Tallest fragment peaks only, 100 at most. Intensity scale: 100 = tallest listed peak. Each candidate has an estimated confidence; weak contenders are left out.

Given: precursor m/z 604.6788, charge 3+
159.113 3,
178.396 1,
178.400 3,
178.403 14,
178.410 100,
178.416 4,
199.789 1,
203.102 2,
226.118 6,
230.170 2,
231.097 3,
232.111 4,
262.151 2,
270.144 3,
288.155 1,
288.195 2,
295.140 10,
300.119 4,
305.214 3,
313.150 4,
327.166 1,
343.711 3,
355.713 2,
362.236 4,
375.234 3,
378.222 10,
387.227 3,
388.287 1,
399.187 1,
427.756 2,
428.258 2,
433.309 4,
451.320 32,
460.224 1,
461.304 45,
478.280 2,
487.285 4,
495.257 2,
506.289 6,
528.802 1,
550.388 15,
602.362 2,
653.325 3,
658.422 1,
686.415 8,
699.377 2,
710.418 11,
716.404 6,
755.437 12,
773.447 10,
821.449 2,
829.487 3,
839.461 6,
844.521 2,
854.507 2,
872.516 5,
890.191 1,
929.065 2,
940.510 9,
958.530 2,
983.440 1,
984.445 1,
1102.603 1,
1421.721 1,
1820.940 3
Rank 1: (tmtpro)-GVPQSVTEC(cam)VK(tmtpro), probability 99%
Modified residues: a TMTpro tag on the N-terminus, carbamidomethylation on C9 and a TMTpro tag on K11 | Elemental formula: C66[13C]14H136N16[15N]4O24S | Backbone bonds with an ion: 9 of 10 | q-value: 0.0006 | From protein: Poly(rC)-binding protein 1 (PCBP1, Q15365) | Protein positions: 150-160 | Protein's organism: Homo sapiens | Order not shown by the fragments: P3-Q4
Annotated peaks: internal TE-CO at 203.102, internal PQ at 226.118, internal TE at 231.097, internal SVT-H2O at 270.144, internal SVT at 288.155, internal PQS-H2O at 295.140, whole tag at 305.214, internal PQS at 313.150, y3++ at 355.713, b1 at 362.236, a2 at 433.309, y1 at 451.320, b2 at 461.304, y2 at 550.388, a4 at 658.422, b4 at 686.415, y3 at 710.418, b5-H2O at 755.437, b5 at 773.447, y4-H2O at 821.449, y4 at 839.461, a6 at 844.521, b6-H2O at 854.507, b6 at 872.516, y5 at 940.510, b8 at 1102.603

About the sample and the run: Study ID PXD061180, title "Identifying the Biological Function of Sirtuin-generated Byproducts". The biological source of the sample is Homo sapiens. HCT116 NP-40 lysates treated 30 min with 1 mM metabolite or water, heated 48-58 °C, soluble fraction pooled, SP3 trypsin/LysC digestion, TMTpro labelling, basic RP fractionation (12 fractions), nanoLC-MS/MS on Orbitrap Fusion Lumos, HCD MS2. Experimental condition: strain: HCT116; material: cell lysate; extract: soluble fraction after 48-58 °C heat gradient; multiplexed treatments: water control, O-acetyl-ADP-ribose, ADP-ribose, nicotinamide, NAD, AMP (1 mM each). The sample was digested using trypsin. Instrument: Orbitrap Fusion Lumos, HCD.